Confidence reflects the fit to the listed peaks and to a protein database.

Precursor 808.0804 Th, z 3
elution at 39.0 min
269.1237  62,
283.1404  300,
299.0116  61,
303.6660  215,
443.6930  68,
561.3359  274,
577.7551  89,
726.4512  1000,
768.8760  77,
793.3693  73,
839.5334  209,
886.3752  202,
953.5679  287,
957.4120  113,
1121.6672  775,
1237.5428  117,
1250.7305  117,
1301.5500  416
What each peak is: [(726.4512, "y8"), (839.5334, "y9"), (953.5679, "y10"), (1121.6672, "y12"), (561.3359, "y12^2+"), (886.3752, "b9"), (443.6930, "b9^2+"), (957.4120, "b10"), (1301.5500, "b14"), (577.7551, "b13-H2O^2+"), (283.1404, "int PAN")]
Possible peptides:
  GGGRPDM(+15.99)AQAGGTEPANLPAALAGVK - 90%
Theoretical neutral mass: 2421.2071 Da | Mass error: +5.1 ppm | Cleavages seen: 6 of 25 | Protein match: Alanine--tRNA ligase (alaS, A0AB73G7I2) | Protein positions: 842-867 | Precursor neutral mass: 2421.219 Da | Residues the ladder does not order: G1-Q9, G11-E14, P15-A16, P19-K26

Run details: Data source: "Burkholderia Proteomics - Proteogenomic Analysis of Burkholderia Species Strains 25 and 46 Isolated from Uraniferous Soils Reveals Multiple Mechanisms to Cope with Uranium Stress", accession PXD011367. The origin of the sample is Burkholderia sp. H5.7(2011). Two Burkholderia strains isolated from uranium-contaminated soil were grown in microcosms with or without uranyl nitrate to study how they cope with uranium stress. Cell proteomes from treated and untreated cultures at day 1, the time of maximum uranium depletion, were compared by label-free shotgun proteomics alongside genome sequencing. Sample details: strain: SRS-46; genome: SAMN08567954; material: cells; treatment: untreated (no uranium); dose: 0 µM uranium; time: 1 day; medium: 4 M medium with 0.04% yeast extract. Protein digestion was performed with trypsin. Acquisition instrument: Q Exactive.